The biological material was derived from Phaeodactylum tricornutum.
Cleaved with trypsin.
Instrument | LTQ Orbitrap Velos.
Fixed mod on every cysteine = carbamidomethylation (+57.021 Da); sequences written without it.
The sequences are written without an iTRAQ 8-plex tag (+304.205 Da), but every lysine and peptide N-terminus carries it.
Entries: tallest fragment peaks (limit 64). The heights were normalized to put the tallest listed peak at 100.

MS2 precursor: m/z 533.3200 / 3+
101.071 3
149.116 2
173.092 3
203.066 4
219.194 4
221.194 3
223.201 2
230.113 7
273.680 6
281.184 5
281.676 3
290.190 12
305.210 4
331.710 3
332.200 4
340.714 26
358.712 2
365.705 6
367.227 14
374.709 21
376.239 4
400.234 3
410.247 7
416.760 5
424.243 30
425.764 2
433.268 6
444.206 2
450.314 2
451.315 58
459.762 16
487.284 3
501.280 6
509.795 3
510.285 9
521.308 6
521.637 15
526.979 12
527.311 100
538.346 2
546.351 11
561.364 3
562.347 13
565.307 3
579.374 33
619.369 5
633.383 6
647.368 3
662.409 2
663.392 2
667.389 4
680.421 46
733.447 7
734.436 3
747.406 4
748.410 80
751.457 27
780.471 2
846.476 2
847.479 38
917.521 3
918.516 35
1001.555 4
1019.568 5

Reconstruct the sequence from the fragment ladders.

Converting the precursor at m/z 533.3200 (3+) to neutral mass gives 1596.938 Da.

y ladder (C-terminus first), start = water + proton (19.018):
y1 451.315: +432.297 = K(+304.21)
y2 579.374: +128.059 = Q
y3 680.421: +101.047 = T
y4 751.457: +71.036 = A
From: last y ion; to: whole peptide (MH+); difference: 846.49 = residues left unassigned

b series, read from the N-terminus, starting from a proton (1.007):
b ion 433.268: +432.261 = a gap that may be Q, or A + G, after taking off the terminal +304.21 (this step gives no order)
b ion 546.351: +113.083 = L/I
b ion 633.383: +87.032 = S
b ion 748.410: +115.027 = D
b ion 847.479: +99.069 = V
b ion 918.516: +71.037 = A
b ion 1019.568: +101.052 = T
Beyond the last b ion, up to the whole peptide (MH+, less water): 560.37 = a gap that may be K(+304.21) + Q (this step gives no order)

Putting the steps together: [432.261 Da]LSDVATQK. This is not a full sequence. Read L as L or I.

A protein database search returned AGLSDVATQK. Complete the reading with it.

432.261: (itraq8)-AG, 432.264 by calculation
Peptide mass: 1596.930 Da (calculated).

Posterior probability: 0.99
Matched peaks:
* 527.311 = precursor-H2O³⁺
* 748.410 = b5
* 451.315 = y1
* 680.421 = y3
* 847.479 = b6
* 918.516 = b7
* 579.374 = y2
* 751.457 = y4
* 340.714 = y3²⁺
* 367.227 = y4-H2O²⁺
* 562.347 = y2-NH3
* 290.190 = y2²⁺
* 546.351 = b3
* 733.447 = y4-H2O
* 230.113 = int. TQ
* 433.268 = b2
* 633.383 = b4
* 416.760 = y5-H2O²⁺
* 1019.568 = b8
* 1001.555 = b8-H2O
* 305.210 = intact tag
* 332.200 = y3-NH3²⁺
* 203.066 = int. SD
* 173.092 = int. AT
* 101.071 = immonium Q
* 331.710 = y3-H2O²⁺
* 561.364 = y2-H2O
* 734.436 = y4-NH3
* 281.676 = y2-NH3²⁺
* 663.392 = y3-NH3
* 425.764 = y5²⁺
* 662.409 = y3-H2O